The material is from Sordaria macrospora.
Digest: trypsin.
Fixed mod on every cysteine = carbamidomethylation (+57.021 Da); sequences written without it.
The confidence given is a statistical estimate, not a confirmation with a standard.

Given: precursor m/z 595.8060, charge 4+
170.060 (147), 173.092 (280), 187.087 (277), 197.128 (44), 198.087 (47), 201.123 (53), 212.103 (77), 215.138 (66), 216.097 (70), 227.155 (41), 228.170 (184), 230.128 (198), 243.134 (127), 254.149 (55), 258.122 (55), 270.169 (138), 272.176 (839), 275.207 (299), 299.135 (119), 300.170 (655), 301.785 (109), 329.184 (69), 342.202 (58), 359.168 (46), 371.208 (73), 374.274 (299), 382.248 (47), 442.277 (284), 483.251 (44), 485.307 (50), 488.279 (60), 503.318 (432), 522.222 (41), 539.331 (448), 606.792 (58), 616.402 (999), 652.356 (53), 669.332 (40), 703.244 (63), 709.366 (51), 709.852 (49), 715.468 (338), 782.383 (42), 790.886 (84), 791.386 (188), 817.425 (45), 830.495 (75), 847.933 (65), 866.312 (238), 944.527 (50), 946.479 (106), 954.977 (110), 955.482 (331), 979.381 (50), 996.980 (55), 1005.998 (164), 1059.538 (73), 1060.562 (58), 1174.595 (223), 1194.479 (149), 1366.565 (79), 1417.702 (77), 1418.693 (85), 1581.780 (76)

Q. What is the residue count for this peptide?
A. Length: 21 residues.

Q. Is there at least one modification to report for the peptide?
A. None.

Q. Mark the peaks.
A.
ion	m/z
y2 +KK	275.207
y3 +V	374.274
y4 +E	503.318
y5 +L	616.402
y6 +V	715.468
y7 +D	830.495
y8 +N	944.527
y10 +DD	1174.595
y12 +DK	1417.702
y12^2	709.366
y13^2 +Y	790.886
y17^2	954.977
b2 +IW	300.170
b3 +A	371.208
y4-H2O	485.307
y13-NH3^2	782.383
y17-NH3^2	946.479
y18-NH3^2	996.980
b7-H2O	669.332
a2	272.176
internal AT	173.092
internal TL-H2O	197.128
internal TGG-H2O	198.087
internal TL	215.138
internal TGG	216.097
internal VK	228.170
internal WA-CO	230.128
internal LE	243.134
internal WA	258.122
internal GGTL	329.184
internal VLE	342.202
internal WAT	359.168

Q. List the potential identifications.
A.
1. IWATGGTLYDKDDNDVLEVKK 99%

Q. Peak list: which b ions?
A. b2 and b3.